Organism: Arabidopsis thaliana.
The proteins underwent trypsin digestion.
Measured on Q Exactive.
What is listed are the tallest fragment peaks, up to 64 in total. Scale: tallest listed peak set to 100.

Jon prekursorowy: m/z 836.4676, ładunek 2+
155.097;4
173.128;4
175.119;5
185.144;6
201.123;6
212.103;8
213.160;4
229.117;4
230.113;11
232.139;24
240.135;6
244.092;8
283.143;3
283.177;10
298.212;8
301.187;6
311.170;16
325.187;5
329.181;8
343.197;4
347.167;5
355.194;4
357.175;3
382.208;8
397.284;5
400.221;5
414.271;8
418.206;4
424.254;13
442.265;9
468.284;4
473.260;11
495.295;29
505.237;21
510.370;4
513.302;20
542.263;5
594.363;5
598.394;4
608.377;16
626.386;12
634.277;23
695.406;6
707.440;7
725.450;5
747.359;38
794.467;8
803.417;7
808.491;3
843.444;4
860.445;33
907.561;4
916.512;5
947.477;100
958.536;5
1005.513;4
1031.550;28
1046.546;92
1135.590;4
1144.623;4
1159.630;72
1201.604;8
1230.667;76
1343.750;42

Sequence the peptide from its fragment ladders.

The precursor ion at m/z 836.4676 carries charge 2+, so its neutral mass is 1670.921 Da.

y-ion ladder, read starting at the C-terminus, from H2O plus a proton (19.018):
y1 175.119: +156.101 = R
y2 232.139: +57.020 = G
y3 347.167: +115.028 = D
y4 418.206: +71.039 = A
y5 505.237: +87.031 = S
y6 634.277: +129.040 = E
y7 747.359: +113.082 = L/I
y8 860.445: +113.086 = L/I
y9 947.477: +87.032 = S
y10 1046.546: +99.069 = V
y11 1159.630: +113.084 = L/I
y12 1230.667: +71.037 = A
y13 1343.750: +113.083 = L/I
Difference between MH+ and the last y ion: 328.18 = a stretch that the mass alone does not identify

b series from the N-terminal end, starting value H+ (1.007):
b ion 230.113: +229.106 = a gap that could be Q + T
b ion 329.181: +99.068 = V
b ion 442.265: +113.084 = L/I
b ion 513.302: +71.037 = A
b ion 626.386: +113.084 = L/I
b ion 725.450: +99.064 = V

Reading, N- to C-terminus: [gap 229.106]VLALVSLLESADGR (unresolved stretches are given as masses). L is written for L/I.

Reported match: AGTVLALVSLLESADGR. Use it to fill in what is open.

229.106: AGT, 229.106 by calculation
Total: 1670.920 Da calculated, 1670.921 Da from the precursor.

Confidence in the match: secure, 99%
Fragment ions:
ion	m/z
int. TV-CO	173.13
y1	175.12
int. TV	201.12
b3-H2O	212.10
int. VL	213.16
b3	230.11
y2	232.14
int. ADG	244.09
int. LAL	298.21
a4	301.19
b4-H2O	311.17
b4	329.18
y3	347.17
a5	414.27
y4	418.21
b5-H2O	424.25
b5	442.27
b6-H2O	495.30
y5	505.24
b6	513.30
a7	598.39
b7-H2O	608.38
b7	626.39
y6	634.28
b8-H2O	707.44
b8	725.45
y7	747.36
y8	860.45
b10-H2O	907.56
y9	947.48
y10	1046.55
y11	1159.63
y12	1230.67
y13	1343.75